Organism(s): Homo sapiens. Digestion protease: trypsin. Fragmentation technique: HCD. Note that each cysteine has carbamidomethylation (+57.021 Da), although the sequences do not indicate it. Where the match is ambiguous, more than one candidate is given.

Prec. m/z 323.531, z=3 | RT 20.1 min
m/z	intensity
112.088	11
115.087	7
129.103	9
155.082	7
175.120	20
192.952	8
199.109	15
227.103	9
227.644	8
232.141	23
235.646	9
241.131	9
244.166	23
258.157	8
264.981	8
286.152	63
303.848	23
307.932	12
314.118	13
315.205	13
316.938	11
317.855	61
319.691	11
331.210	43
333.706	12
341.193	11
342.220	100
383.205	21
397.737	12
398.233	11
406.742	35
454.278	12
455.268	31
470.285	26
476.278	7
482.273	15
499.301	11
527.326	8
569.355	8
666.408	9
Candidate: REPVRVGR (almost certain, 99%)
Modified residues: none | Chemical formula: C40H73N17O11 | Explained intensity: 69% | Protein match: Acyl-coenzyme A thioesterase 2, mitochondrial (ACOT2, P49753) | Protein positions: 198-205 | Protein's organism: Homo sapiens | Observed mass: 967.571 Da | Order not shown by the fragments: none
Fragment annotation: 112.09 is immonium R-NH3 | 175.12 is y1 | 199.11 is int EP-CO | 227.10 is int EP | 232.14 is y2 | 235.65 is y4-NH3++ | 258.16 is a2 | 286.15 is b2 | 317.86 is prec-NH3+++ | 319.69 is b5++ | 331.21 is y3 | 333.71 is y6-NH3++ | 342.22 is y6++ | 383.21 is b3 | 397.74 is b7++ | 406.74 is y7++ | 454.28 is a4 | 470.29 is y4-NH3 | 482.27 is b4 | 569.36 is y5-NH3 | 666.41 is y6-NH3